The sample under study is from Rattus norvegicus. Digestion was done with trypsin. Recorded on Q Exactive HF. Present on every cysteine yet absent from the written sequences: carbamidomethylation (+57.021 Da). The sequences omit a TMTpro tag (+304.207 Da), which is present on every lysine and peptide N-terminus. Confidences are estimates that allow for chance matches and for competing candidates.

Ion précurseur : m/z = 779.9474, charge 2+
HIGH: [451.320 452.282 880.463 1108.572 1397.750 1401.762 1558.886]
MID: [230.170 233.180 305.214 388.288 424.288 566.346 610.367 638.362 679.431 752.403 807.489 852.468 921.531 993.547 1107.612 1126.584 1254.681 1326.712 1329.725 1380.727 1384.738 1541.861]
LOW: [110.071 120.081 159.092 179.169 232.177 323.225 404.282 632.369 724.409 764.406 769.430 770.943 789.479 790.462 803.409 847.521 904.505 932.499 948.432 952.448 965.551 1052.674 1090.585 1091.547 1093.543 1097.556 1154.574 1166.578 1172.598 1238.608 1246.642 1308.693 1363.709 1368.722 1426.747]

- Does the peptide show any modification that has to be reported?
  No reportable modification.

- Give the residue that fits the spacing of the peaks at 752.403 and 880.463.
  Gap of 128.060 observed, consistent with residue mass 128.059 for glutamine (Q).

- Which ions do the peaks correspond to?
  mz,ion
120.081,imm(F)
159.092,imm(W)
305.214,whole tag
424.288,a1
451.320,y1
452.282,b1
566.346,y2
610.367,a2
638.362,b2
679.431,y3
724.409,a3
752.403,b3
770.943,precursor-H2O^2
789.479,y4-H2O
790.462,y4-NH3
807.489,y4
852.468,a4
880.463,b4
904.505,y5-NH3
921.531,y5
965.551,a5
993.547,b5
1091.547,b6-NH3
1107.612,y6
1108.572,b6
1558.886,precursor

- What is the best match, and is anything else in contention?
  1) FWNQLDK	firm

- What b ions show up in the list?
  b1, b2, b3, b4, b5 and b6.

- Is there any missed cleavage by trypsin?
  Missed cleavages: none.